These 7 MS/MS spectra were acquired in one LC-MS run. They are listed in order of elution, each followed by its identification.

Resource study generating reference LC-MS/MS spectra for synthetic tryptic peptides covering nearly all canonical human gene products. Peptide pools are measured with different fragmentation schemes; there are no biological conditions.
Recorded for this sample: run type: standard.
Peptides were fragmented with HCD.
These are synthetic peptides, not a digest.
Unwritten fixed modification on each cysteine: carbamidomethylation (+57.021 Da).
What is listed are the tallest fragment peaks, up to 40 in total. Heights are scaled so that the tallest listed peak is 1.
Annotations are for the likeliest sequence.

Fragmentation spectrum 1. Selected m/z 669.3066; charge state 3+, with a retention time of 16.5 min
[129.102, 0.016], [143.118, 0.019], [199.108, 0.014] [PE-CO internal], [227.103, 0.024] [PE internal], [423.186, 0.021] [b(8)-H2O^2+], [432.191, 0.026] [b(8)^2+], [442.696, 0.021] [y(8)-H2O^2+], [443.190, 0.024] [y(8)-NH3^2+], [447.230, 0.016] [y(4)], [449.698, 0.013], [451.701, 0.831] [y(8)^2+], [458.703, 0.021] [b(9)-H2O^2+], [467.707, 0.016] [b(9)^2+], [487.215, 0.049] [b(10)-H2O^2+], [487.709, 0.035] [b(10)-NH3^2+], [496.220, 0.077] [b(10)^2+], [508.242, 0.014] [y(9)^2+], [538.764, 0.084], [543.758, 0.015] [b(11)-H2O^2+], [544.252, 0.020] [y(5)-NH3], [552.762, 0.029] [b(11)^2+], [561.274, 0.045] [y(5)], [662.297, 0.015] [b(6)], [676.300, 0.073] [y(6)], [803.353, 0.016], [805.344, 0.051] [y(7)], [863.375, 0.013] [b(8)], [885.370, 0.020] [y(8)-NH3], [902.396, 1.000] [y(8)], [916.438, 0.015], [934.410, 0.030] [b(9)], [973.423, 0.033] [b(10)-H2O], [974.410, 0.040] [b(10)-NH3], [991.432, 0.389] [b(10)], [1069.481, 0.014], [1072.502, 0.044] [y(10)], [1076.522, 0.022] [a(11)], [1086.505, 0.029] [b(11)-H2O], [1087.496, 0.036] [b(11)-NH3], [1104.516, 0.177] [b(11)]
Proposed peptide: TSKSEENSAGIPEDNGSQR 0.99
Explained intensity: 95%; Bond coverage: 9 of 18

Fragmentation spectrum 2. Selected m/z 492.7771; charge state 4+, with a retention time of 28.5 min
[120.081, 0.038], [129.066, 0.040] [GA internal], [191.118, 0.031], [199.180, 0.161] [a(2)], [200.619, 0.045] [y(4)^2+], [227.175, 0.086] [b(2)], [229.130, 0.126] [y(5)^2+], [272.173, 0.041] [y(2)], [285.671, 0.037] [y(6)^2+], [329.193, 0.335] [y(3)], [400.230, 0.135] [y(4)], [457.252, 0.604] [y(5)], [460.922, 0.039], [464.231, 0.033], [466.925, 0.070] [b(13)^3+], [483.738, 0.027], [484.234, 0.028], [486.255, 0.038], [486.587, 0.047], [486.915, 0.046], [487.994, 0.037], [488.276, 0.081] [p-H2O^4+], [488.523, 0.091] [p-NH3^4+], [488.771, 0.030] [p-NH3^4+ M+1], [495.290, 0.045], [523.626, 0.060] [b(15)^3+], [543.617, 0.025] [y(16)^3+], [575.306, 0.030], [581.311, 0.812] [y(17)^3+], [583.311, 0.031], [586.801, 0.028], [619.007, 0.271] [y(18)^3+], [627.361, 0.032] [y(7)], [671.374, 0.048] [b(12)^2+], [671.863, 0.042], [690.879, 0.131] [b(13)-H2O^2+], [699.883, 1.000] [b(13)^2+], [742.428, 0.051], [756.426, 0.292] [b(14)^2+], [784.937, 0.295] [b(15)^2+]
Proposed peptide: LLLELHHRGNASGLGAGPR 0.99
Explained intensity: 89%; Bond coverage: 9 of 18

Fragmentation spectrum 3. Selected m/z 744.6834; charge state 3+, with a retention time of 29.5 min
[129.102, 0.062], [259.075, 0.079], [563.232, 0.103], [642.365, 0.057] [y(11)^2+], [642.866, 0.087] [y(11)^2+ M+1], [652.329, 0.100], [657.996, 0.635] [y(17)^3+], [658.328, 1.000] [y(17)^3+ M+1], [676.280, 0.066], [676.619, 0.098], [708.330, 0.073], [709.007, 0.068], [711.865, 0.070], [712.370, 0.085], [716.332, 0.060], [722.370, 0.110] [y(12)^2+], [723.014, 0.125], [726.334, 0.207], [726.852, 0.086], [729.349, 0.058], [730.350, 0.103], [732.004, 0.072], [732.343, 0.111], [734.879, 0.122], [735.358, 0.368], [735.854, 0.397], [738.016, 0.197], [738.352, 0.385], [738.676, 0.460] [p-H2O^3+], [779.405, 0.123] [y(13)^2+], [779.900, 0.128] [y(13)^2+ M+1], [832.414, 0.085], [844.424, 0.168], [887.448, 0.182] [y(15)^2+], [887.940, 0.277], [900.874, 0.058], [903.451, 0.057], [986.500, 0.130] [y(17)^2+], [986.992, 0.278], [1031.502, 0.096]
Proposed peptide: EMPTSENCPSFALHQKISR 0.90
Explained intensity: 41%; Bond coverage: 5 of 18

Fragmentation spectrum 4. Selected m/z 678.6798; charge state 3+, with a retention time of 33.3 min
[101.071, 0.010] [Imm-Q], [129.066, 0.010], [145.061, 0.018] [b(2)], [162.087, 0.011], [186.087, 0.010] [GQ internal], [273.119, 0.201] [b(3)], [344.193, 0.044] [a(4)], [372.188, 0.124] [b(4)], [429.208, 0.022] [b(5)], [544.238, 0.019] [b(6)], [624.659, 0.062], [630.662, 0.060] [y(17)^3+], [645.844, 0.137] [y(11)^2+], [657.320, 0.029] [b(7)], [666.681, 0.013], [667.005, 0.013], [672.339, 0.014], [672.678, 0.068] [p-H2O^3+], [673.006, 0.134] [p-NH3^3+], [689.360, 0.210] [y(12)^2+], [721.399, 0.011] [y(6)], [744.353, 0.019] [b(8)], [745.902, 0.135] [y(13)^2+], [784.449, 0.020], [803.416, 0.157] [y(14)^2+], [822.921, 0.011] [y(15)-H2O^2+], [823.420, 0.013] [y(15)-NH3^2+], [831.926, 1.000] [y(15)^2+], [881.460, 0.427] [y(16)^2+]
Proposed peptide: SGQVGDLSPSQEKSLAQFR 0.90
Explained intensity: 95%; Bond coverage: 8 of 18

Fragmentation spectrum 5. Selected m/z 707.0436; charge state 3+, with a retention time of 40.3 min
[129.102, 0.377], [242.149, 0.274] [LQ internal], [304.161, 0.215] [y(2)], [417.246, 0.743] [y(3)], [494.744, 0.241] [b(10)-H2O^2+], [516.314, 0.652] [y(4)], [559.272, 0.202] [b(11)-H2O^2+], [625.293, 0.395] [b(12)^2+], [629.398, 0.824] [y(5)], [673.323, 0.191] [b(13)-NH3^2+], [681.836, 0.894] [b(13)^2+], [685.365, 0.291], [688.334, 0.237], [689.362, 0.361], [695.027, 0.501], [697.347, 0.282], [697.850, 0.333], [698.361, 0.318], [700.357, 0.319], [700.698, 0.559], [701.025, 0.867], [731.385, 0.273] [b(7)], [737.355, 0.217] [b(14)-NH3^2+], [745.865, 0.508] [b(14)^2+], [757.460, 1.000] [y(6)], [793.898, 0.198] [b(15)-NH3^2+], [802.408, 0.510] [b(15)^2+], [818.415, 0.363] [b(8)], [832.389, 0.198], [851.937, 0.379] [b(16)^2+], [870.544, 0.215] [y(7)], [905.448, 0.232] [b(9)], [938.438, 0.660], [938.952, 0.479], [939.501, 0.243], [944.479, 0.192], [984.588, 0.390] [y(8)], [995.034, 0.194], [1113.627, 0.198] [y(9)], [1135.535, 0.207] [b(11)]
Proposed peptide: RLPSGGYSSTENLQLVLER 0.99
Explained intensity: 59%; Bond coverage: 11 of 18

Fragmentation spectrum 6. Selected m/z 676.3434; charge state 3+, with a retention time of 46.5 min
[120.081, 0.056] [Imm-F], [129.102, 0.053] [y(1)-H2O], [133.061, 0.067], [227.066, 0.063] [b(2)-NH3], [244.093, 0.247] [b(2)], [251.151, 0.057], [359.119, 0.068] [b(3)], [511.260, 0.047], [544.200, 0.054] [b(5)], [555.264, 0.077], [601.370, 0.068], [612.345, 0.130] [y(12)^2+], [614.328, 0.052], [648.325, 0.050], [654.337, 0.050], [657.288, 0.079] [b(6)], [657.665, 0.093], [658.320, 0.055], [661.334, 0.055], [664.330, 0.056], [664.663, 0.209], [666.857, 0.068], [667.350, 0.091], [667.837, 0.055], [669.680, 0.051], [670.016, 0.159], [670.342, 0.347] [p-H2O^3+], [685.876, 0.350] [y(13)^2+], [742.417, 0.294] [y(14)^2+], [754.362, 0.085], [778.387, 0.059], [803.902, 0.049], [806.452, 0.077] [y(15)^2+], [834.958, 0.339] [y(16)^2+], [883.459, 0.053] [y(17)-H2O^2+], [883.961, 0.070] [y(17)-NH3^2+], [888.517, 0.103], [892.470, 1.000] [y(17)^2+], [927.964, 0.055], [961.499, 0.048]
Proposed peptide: DQDGQIFGAFSSSAIRLSK 0.90
Explained intensity: 65%; Bond coverage: 6 of 18

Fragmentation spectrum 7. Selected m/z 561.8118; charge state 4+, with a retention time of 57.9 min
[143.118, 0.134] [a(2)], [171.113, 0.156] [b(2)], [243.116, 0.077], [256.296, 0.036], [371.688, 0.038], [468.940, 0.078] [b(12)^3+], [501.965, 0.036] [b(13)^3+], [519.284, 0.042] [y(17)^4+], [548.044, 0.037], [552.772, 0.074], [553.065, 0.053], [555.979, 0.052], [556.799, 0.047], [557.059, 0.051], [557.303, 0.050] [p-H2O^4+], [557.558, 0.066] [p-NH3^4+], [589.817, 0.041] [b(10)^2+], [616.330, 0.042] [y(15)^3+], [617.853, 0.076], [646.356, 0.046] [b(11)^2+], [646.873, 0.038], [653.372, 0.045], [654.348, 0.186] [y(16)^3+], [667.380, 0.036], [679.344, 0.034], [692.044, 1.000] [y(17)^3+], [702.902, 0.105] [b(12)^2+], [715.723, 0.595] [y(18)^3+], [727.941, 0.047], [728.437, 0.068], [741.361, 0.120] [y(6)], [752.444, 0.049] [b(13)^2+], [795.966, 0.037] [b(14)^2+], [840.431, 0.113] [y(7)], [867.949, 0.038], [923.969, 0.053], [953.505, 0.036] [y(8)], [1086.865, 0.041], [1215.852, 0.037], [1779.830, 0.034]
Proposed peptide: VAINICEKIHLLVSSFCLK 0.99
Explained intensity: 74%; Bond coverage: 9 of 18